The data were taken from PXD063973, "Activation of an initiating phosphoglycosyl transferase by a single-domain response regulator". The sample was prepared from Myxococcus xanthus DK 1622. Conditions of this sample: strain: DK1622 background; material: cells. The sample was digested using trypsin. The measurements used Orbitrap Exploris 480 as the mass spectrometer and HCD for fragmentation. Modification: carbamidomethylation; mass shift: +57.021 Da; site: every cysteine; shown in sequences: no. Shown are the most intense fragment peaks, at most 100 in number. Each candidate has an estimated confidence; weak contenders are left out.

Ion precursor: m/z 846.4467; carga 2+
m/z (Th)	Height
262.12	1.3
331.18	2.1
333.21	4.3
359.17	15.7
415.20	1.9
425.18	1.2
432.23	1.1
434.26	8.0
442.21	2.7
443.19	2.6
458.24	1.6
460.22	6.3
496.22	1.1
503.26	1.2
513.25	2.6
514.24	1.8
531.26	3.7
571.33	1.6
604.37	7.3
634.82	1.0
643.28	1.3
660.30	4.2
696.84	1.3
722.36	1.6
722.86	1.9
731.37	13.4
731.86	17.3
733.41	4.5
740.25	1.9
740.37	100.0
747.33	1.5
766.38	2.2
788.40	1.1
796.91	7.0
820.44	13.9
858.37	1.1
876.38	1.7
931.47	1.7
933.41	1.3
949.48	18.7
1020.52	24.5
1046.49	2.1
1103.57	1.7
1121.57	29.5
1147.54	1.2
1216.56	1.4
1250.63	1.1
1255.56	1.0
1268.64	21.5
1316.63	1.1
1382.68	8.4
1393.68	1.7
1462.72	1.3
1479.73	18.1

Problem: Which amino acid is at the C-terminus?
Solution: K = lysine.

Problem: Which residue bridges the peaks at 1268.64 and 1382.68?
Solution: Subtraction gives 114.04, which matches the residue mass of asparagine (N) (114.04).

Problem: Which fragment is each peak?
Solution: 262.12 int NF, 333.21 y3, 359.17 int PNF, 434.26 y4, 460.22 int PNFT, 531.26 int PNFTA, 571.33 b5, 604.37 y6, 634.82 y12^2+, 660.30 int PNFTAE, 731.37 y14-18^2+, 731.86 y14-17^2+, 733.41 y7, 740.37 y14^2+, 788.40 y15-17^2+, 796.91 y15^2+, 820.44 y8, 931.47 y9-18, 949.48 y9, 1020.52 y10, 1103.57 y11-18, 1121.57 y11, 1250.63 y12-18, 1268.64 y12, 1382.68 y13, 1462.72 y14-17, 1479.73 y14

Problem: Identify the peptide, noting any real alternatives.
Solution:
#1 VLPNFTAESEGITSVK 0.99

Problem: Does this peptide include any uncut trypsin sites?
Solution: There are none.

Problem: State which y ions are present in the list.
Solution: y3, y4, y6, y7, y8, y9, y10, y11, y12, y13, y14 and y15.

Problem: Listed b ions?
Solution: b5.